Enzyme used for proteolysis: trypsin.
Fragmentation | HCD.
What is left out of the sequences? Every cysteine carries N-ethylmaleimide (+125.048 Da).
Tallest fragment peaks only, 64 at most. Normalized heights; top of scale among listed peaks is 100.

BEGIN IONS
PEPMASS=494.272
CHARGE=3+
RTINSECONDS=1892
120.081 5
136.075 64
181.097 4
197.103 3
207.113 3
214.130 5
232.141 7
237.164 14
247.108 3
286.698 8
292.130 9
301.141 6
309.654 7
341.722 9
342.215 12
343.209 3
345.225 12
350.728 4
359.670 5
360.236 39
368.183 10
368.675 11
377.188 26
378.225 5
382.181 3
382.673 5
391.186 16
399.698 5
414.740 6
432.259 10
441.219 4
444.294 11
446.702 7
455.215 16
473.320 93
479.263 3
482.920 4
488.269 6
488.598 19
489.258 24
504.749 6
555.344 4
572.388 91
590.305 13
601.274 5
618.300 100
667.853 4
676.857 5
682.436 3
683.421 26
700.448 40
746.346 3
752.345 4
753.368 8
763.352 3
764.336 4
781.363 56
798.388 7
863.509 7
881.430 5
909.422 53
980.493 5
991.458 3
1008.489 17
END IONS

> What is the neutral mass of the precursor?
Take the m/z, subtract 1.00728, multiply what remains by 3, and you get 1479.794 Da.

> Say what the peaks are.
y(3) at 360.24, y(4) at 473.32, y(4)++ at 237.16, y(5) at 572.39, y(5)++ at 286.70, y(6) at 700.45, y(6)++ at 350.73, y(7) at 863.51, y(7)++ at 432.26, b(2) at 214.13, b(4) at 489.26, b(5) at 618.30, b(5)++ at 309.65, b(6) at 781.36, b(6)++ at 391.19, b(7) at 909.42, b(7)++ at 455.22, b(8) at 1008.49, b(8)++ at 504.75, b(11)++ at 667.85, y(3)-NH3 at 343.21, y(6)-NH3 at 683.42, y(6)-NH3++ at 342.22, b(2)-NH3 at 197.10, b(5)-NH3 at 601.27, b(5)-NH3++ at 301.14, b(6)-H2O at 763.35, b(6)-NH3 at 764.34, b(6)-H2O++ at 382.18, b(6)-NH3++ at 382.67, b(7)-NH3++ at 446.70, b(8)-NH3 at 991.46, a(5) at 590.31, a(6) at 753.37, a(7) at 881.43, a(8) at 980.49, p-H2O+++ at 488.27, p-NH3+++ at 488.60, internal YQ at 292.13, imm F at 120.08, imm Y at 136.08

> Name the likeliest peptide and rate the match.
GRFQEYQVIGRK
Reliability: secure